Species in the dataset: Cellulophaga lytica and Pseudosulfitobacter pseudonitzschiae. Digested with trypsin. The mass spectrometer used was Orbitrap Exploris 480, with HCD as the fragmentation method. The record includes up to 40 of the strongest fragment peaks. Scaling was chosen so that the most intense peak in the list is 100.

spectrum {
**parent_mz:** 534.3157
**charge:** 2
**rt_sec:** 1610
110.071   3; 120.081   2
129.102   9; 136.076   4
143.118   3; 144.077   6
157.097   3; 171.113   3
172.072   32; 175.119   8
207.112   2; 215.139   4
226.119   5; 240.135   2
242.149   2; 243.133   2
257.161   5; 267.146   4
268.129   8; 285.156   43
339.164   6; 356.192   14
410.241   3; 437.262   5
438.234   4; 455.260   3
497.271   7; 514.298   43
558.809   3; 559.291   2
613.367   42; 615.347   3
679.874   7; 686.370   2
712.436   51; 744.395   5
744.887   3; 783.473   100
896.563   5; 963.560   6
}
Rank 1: NGLAVVPIER, probability 0.99
PTMs: none | Calculated monoisotopic mass: 1066.6135 Da | Error: +3.1 ppm | Share of listed intensity explained: 85% | Backbone bonds with an ion: 6 of 9 | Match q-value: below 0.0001 | From protein: C4-type zinc ribbon domain-containing protein (Celly_0593, F0RAN5) | Protein positions: 196-205 | Protein's organism: Cellulophaga lytica | Observed mass: 1066.617 Da | Residues the ladder does not order: N1-G2, P7-E9
Peak assignments:
m/z 143.12: internal-GL-28
m/z 144.08: a2
m/z 171.11: internal-GL
m/z 172.07: b2
m/z 175.12: y1
m/z 215.14: internal-IE-28
m/z 242.15: internal-GLA
m/z 243.13: internal-IE
m/z 257.16: a3
m/z 267.15: b3-18
m/z 268.13: b3-17
m/z 285.16: b3
m/z 339.16: b4-17
m/z 356.19: b4
m/z 438.23: b5-17
m/z 455.26: b5
m/z 497.27: y4-17
m/z 514.30: y4
m/z 613.37: y5
m/z 712.44: y6
m/z 783.47: y7
m/z 896.56: y8